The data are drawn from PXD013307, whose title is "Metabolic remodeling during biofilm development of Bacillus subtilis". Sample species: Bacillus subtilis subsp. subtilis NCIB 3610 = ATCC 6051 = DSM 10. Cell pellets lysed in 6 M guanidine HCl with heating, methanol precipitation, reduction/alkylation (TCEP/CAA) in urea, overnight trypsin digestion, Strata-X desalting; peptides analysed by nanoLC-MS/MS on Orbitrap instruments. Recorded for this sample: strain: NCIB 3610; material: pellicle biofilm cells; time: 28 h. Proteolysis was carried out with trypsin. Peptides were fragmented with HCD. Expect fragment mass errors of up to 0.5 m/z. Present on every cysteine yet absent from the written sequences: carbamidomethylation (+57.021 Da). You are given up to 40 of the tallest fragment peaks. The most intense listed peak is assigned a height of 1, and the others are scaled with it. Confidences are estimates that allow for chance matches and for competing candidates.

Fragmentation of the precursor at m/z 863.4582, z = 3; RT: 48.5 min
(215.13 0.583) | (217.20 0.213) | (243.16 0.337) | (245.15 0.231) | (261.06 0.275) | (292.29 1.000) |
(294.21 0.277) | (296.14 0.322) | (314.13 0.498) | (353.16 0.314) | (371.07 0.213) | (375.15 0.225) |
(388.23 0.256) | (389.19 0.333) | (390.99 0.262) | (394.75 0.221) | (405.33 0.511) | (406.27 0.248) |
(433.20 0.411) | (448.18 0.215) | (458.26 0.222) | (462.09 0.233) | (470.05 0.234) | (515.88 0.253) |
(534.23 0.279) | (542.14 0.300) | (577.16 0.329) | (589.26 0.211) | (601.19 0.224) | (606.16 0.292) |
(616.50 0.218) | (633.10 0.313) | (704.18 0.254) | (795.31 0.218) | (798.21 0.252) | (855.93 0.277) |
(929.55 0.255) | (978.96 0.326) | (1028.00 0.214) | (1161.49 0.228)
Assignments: 215.13 a2; 243.16 b2; 388.23 b3-H2O; 534.23 b4; 589.26 y6-NH3; 606.16 y6; 633.10 b5 or b11 2+; 798.21 y16 2+; 855.93 y17 2+; 978.96 y19 2+; 1028.00 y20 2+
Top hit: EIYQVVFDAQALGVAHIKPGM[Oxidation]TGK, 90%
Modified residues: oxidation on M21 | Calculated mass: 2587.3468 Da | Precursor mass error: +2.3 ppm | From protein: Uncharacterized peptidase YqhT (yqhT, P54518) | Protein positions: 239-262 | Residues the ladder does not order: E1-I2, Y3-Q4, V6-F7, A9-K18, P19-K24